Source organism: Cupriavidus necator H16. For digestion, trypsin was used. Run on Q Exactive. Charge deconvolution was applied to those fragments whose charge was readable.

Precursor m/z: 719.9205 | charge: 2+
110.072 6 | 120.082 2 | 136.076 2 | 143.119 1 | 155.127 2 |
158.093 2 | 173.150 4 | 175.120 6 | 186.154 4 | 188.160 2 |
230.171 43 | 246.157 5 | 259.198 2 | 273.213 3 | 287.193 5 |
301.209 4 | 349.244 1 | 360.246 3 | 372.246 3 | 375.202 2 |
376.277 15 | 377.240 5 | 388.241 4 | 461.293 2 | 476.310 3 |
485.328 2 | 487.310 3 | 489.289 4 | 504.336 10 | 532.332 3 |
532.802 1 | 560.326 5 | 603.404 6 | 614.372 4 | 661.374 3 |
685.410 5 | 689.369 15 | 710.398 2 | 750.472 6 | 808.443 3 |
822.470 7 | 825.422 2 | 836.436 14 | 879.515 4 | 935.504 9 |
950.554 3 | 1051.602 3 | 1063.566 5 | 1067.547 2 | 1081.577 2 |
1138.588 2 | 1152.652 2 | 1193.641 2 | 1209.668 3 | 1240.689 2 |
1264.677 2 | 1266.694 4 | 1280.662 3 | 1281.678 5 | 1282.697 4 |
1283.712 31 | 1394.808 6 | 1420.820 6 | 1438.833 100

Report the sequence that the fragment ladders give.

The uncharged mass of the precursor at m/z 719.9205 (2+) is 1437.826 Da.

y series (read from the C-terminus; start 19.018, water plus a proton):
y1 376.277: +357.259 = K(+229.16)
y2 504.336: +128.059 = Q
y3 603.404: +99.068 = V
y4 750.472: +147.068 = F
y5 879.515: +129.043 = E
y6 950.554: +71.039 = A
y7 1051.602: +101.048 = T
y8 1152.652: +101.050 = T
Taking the last y ion from MH+ leaves 286.18 = G with the terminal +229.16

Stepping through the b ions from the N-terminus, beginning from a proton (1.007):
b1 287.193: +286.186 = G with the terminal +229.16
b2 388.241: +101.048 = T
b3 489.289: +101.048 = T
b4 560.326: +71.037 = A
b5 689.369: +129.043 = E
b6 836.436: +147.067 = F
b7 935.504: +99.068 = V
b8 1063.566: +128.062 = Q
Subtract the last b ion from the whole peptide (MH+, less water): 357.26 = K(+229.16)

We match the spectrum to [+229.1629]-GTTAEFVQK[+229.1629], calculated mass 1437.823 Da.

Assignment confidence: high, 99%
Annotated peaks: imm(F) (120.082), whole tag (230.171), a1 (259.198), b1 (287.193), a2 (360.246), int. FVQ (375.202), y1 (376.277), b2 (388.241), a3 (461.293), y2-17 (487.310), b3 (489.289), y2 (504.336), a4 (532.332), b4 (560.326), y3 (603.404), a5 (661.374), b5 (689.369), y4 (750.472), a6 (808.443), b6 (836.436), y5 (879.515), b7 (935.504), y6 (950.554), y7 (1051.602), b8 (1063.566), y8 (1152.652), prec (1438.833)